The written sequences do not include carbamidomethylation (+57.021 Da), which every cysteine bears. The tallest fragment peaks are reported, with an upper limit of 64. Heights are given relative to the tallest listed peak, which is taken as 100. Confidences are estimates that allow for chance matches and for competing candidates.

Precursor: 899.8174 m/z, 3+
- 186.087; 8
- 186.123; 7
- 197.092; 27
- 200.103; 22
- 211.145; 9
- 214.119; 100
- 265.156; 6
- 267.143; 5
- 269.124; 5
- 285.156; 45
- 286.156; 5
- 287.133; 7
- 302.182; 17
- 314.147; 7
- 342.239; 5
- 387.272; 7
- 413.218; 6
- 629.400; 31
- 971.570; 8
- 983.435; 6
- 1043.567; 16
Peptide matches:
1. VNAQSLGSGELLLESLDRADLEVLR [0.90]
Molecular formula: C115H197N33O41; Precursor error: -1.5 ppm; Bonds covered: 6 of 24; Order not shown by the fragments: V1-N2, S5-D17, R18-D20, L21-E22, V23-R25
Matched peaks:
internal-NA 186.087
a2 186.123
b2-NH3 197.092
internal-AQ 200.103
b2 214.119
b3-H2O 267.143
b3 285.156
internal-NAQ 314.147
y3 387.272
b4 413.218
y5 629.400
y8 971.570

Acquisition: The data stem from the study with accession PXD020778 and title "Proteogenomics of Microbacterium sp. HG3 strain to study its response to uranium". The sample analysed here came from Microbacterium sp. Recorded for this sample: strain: HG3. Digestion protease: trypsin. Run on Q Exactive HF.